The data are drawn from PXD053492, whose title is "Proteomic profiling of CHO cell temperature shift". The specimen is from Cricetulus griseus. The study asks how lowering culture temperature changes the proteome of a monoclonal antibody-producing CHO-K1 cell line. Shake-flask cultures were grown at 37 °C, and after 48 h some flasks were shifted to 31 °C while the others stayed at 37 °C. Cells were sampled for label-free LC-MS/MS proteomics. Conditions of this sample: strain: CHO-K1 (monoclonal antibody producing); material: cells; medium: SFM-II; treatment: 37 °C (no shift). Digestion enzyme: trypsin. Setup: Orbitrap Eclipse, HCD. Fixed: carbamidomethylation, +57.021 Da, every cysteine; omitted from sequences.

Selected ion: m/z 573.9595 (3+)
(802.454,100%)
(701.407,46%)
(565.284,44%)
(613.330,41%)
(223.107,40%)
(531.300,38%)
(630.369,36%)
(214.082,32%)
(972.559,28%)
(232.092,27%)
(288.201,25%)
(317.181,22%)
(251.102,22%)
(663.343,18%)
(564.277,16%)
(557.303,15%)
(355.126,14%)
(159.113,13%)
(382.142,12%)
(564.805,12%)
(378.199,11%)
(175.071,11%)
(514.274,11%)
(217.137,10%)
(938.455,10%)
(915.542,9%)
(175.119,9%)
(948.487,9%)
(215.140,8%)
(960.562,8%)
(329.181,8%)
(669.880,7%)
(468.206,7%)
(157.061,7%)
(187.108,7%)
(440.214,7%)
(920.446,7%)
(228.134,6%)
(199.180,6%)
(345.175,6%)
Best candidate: SYMIPTNDLKPGDLR
Confidence in the match: 99%
Theoretical neutral mass: 1718.8662 Da
Error: -5.5 ppm
Explained intensity: 25%
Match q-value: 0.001
Organism: Cricetulus griseus
Measured neutral mass: 1718.857 Da
Specificity: one end was not made by the enzyme
Order not fixed by the main ion series: S1-Y2, N7-K10, P11-D13
Assignments: 175.12 = y1, 288.20 = y2, 557.30 = y5, 514.27 = y9(2+), 564.81 = y10(2+), 613.33 = y11(2+), 669.88 = y12(2+), 251.10 = b2, 382.14 = b3, 223.11 = a2